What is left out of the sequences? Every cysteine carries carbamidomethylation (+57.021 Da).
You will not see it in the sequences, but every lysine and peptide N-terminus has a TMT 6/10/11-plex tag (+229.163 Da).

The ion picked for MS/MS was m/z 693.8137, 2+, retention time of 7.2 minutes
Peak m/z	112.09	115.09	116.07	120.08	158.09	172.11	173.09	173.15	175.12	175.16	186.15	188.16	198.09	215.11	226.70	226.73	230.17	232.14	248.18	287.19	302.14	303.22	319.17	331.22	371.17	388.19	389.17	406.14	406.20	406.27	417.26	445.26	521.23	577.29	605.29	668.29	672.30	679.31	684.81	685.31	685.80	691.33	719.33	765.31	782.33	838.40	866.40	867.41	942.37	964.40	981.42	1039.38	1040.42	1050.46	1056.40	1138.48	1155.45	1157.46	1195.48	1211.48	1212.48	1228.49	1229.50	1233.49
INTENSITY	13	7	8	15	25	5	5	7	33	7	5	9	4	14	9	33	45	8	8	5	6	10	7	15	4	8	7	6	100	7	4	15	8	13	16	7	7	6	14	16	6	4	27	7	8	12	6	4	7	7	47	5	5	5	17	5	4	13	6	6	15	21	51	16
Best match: TNCNFDSSGR - 99%
Mods: only the fixed ones
Molecular formula: C52[13C]4H88N17[15N]O21S
Calculated mass: 1385.6197 Da
Precursor error: -4.9 ppm
Bond coverage: 9 of 9
Fragment annotation:
406.20 y4+
981.42 b6+
230.17 tag ion
175.12 y1+
719.33 b4+
158.09 y1-NH3+
1056.40 y9+
685.31 prec-NH3++
605.29 b3+
331.22 b1+
120.08 imm. F
445.26 b2+
215.11 y2-NH3+
684.81 prec-H2O++
577.29 a3+
112.09 imm. R-NH3
838.40 a5+
303.22 a1+
232.14 y2+
521.23 y5+
782.33 y7+
388.19 y4-H2O+
942.37 y8+
964.40 b6-NH3+
319.17 y3+
765.31 y7-NH3+
668.29 y6+
389.17 y4-NH3+
685.80 prec-NH3++ M+1
302.14 y3-NH3+
866.40 b5+
1195.48 b9-NH3+
1138.48 b8-NH3+
1039.38 y9-NH3+
1050.46 b7-H2O+
417.26 a2+
691.33 a4+
867.41 b5+ M+1

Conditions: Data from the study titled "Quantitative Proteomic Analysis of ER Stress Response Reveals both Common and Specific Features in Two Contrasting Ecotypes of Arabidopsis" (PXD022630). Species: Arabidopsis thaliana. The sample: material: whole seedlings. The digest was prepared with trypsin. Fragmentation by HCD; spectra measured on Q Exactive.